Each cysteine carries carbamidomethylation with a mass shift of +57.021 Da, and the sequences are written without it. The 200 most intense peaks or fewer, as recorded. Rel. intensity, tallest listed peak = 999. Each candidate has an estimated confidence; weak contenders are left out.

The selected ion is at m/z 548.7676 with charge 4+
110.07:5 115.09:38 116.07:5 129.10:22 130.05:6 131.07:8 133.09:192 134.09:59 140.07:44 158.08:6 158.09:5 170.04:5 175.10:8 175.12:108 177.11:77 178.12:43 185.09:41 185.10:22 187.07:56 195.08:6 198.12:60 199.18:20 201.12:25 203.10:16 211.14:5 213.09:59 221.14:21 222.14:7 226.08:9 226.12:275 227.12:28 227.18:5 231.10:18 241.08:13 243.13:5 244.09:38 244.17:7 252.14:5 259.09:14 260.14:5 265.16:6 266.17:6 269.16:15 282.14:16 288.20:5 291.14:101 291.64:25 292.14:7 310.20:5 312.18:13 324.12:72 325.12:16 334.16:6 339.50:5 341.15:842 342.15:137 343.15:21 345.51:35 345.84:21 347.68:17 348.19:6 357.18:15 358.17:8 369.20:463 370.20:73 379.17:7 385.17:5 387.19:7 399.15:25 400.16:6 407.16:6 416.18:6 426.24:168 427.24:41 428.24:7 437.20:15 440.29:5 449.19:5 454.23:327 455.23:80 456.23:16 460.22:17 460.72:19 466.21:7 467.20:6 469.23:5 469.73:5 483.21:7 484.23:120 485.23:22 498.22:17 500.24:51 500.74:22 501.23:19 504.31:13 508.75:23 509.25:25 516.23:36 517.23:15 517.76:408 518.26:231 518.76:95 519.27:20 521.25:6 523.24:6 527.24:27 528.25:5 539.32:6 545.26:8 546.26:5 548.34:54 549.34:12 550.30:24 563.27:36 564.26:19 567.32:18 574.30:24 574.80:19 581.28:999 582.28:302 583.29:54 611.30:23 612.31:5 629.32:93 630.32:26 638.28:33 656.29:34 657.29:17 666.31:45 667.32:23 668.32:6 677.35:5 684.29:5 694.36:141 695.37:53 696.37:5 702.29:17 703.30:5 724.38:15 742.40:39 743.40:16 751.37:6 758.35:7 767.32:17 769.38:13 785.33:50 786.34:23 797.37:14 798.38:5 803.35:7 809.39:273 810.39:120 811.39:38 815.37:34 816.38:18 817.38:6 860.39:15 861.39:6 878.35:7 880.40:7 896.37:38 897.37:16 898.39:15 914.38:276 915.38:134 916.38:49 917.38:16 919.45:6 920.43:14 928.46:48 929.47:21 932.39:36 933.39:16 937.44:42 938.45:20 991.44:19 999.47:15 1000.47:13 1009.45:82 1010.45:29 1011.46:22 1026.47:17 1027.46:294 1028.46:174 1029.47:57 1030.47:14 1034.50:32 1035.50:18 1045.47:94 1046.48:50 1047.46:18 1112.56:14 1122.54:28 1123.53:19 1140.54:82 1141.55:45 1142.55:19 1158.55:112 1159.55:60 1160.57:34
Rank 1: ETGEKEEQ(deam)LIPQDIPDGHR 99%
Modifications: deamidation on Q8
Molecular formula: C92H146N26O36
Share of listed intensity explained: 78%
Neutral mass: 2191.041 Da
Residues whose order the peaks leave open: E1-T2, G3-K5
Assignments: y_1 at 175.12, y_2 at 312.18, y_3 at 369.20, y_3(2+) at 185.10, y_4 at 484.23, y_5 at 581.28, y_5(2+) at 291.14, y_6 at 694.36, y_6(2+) at 347.68, y_7 at 809.39, y_8 at 937.44, y_8(2+) at 469.23, y_9 at 1034.50, y_9(2+) at 517.76, y_9(3+) at 345.51, y_10(2+) at 574.30, b_2 at 231.10, b_5 at 545.26, b_7 at 803.35, b_8 at 932.39, b_9 at 1045.47, b_9(2+) at 523.24, b_10 at 1158.55, y_1-NH3 at 158.09, y_4-H2O at 466.21, y_4-NH3 at 467.20, y_5-H2O at 563.27, y_5-H2O(2+) at 282.14, y_8-H2O at 919.45, y_8-NH3 at 920.43, y_8-H2O(2+) at 460.22, y_8-NH3(2+) at 460.72, y_9-H2O(2+) at 508.75, y_13-NH3(2+) at 751.37, b_2-H2O at 213.09, b_4-H2O at 399.15, b_5-H2O at 527.24, b_6-H2O at 656.29, b_7-H2O at 785.33, b_8-H2O at 914.38, b_9-H2O at 1027.46, b_10-H2O at 1140.54, a_2 at 203.10, int GE at 187.07, int PQ-CO at 198.12, int LI-CO at 199.18, int IP at 211.14, int PQ at 226.12, int LI at 227.18, int EE-H2O at 241.08, int Q(deam)L at 243.13, int QD at 244.09, int EE at 259.09, int PQD at 341.15, int QDI at 357.18, int EKE at 387.19, int IPQD at 454.23, int EKEE at 516.23, int PQDIPD at 666.31, immonium H at 110.07, int PQ+i at 227.12, y_5(2+)+i at 291.64, y_5(2+)+2i at 292.14, int PQD+i at 342.15, int PQD+2i at 343.15, y_9(3+)+i at 345.84, y_6(2+)+i at 348.19, y_3+i at 370.20, b_4-H2O+i at 400.16, int IPQD+i at 455.23, int IPQD+2i at 456.23, y_8(2+)+i at 469.73, y_4+i at 485.23, int EKEE+i at 517.23, y_9(2+)+i at 518.26, y_9(2+)+2i at 518.76, b_5-H2O+i at 528.25, b_5+i at 546.26, y_10(2+)+i at 574.80, y_5+i at 582.28, y_5+2i at 583.29, b_6-H2O+i at 657.29, int PQDIPD+i at 667.32, int PQDIPD+2i at 668.32, y_6+i at 695.37, y_6+2i at 696.37, b_7-H2O+i at 786.34, y_7+i at 810.39, y_7+2i at 811.39, b_8-H2O+i at 915.38, b_8-H2O+2i at 916.38, b_8-H2O+3i at 917.38, b_8+i at 933.39, y_8+i at 938.45, b_9-H2O+i at 1028.46, b_9-H2O+2i at 1029.47, b_9-H2O+3i at 1030.47, y_9+i at 1035.50, b_9+i at 1046.48, b_10-H2O+i at 1141.55, b_10-H2O+2i at 1142.55, b_10+i at 1159.55, b_10+2i at 1160.57

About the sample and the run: Species sampled: Homo sapiens. The protease used was trypsin. The spectra were recorded with HCD fragmentation.